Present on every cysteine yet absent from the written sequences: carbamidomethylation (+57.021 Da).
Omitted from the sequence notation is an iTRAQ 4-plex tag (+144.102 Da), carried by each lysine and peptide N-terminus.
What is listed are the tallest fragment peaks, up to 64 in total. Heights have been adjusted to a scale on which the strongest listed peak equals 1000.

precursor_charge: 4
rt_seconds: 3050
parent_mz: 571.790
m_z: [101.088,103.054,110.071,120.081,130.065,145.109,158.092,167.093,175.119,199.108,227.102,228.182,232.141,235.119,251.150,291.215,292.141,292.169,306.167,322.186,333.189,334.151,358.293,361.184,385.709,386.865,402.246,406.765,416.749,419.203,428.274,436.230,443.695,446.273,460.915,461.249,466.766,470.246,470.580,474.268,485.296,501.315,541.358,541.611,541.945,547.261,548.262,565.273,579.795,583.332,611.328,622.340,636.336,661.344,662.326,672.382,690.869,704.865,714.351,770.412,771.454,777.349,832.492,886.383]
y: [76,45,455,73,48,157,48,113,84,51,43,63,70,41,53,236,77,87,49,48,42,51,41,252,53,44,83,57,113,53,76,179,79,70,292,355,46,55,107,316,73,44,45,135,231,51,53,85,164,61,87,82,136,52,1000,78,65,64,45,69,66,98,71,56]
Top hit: SELHCDKLHVDPENFR (very strong)
Modifications: only the fixed ones
Matched intensity: 63%
Observed mass: 2283.131 Da
Cleavage: one end was not made by the enzyme
Order not shown by the fragments: C5-D6
Peak annotations:
110.071 Imm-H
120.081 Imm-F
145.109 tag ion
158.092 y1-NH3
175.119 y1
199.108 int PE-CO
227.102 int PE
232.141 b1
251.150 int LH
306.167 b4 2+
322.186 y2
333.189 a2
361.184 b2
386.865 b7 3+
419.203 y3-NH3
436.230 y3
443.695 b6 2+
446.273 a3
470.246 b9 3+
474.268 b3
501.315 int DKL
541.611 b11 3+
541.945 b11 3+ M+1
547.261 y4-H2O
548.262 int CDK
565.273 y4
579.795 b7 2+
583.332 a4
611.328 b4
636.336 b8 2+
661.344 int CDKL
662.326 y5
704.865 b9 2+
777.349 y6
886.383 b6

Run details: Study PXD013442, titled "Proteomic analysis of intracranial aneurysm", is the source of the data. Sampled organism(s): Homo sapiens. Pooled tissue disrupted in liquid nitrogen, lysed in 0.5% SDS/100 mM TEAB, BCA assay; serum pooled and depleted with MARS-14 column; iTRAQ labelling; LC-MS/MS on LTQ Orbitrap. Proteolysis: trypsin. For these measurements the instrument was LTQ Orbitrap and fragmentation was done by HCD.